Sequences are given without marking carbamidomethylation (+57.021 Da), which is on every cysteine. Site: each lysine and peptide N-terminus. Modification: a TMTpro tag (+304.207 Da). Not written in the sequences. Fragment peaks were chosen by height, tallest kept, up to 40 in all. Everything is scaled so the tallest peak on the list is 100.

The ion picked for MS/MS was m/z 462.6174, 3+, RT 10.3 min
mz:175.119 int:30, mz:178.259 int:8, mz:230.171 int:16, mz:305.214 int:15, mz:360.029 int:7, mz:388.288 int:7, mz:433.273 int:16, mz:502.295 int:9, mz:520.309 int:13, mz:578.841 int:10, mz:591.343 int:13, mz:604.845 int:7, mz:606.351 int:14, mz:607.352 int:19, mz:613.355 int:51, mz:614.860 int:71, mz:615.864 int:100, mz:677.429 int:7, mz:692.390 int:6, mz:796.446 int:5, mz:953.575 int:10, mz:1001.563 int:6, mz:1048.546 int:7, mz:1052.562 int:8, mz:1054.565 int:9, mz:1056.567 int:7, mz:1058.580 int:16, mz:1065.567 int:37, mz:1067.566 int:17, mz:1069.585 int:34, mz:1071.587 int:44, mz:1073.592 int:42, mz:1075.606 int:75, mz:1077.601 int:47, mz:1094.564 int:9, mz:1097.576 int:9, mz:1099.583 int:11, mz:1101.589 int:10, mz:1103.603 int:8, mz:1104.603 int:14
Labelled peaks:
y1 +R 175.12
y6 953.58
b1 +Q 433.27
b2 +S 520.31
b3 +A 591.34
b4 +T 692.39
y3-NH3 677.43
b2-H2O 502.30
intact tag 305.21
Best candidate: QSATSKR
Certainty: very likely
Modified residues: only the fixed ones
Elemental formula: C46[13C]14H106N14[15N]4O18
Monoisotopic mass: 1384.8284 Da
Mass error: +1.5 ppm
Bonds covered: 5 of 6
Source protein: Myomesin-1 (Myom1, Q62234)
Residues: 200-206
Organism: Mus musculus
Precursor neutral mass: 1384.830 Da

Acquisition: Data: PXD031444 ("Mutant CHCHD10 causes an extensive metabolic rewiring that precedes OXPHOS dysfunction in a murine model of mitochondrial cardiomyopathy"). The sample analysed here came from Mus musculus. Sample details: material: heart. Proteolytic enzyme: trypsin. Peptides were fragmented with HCD and the spectra were recorded on Orbitrap Fusion Lumos.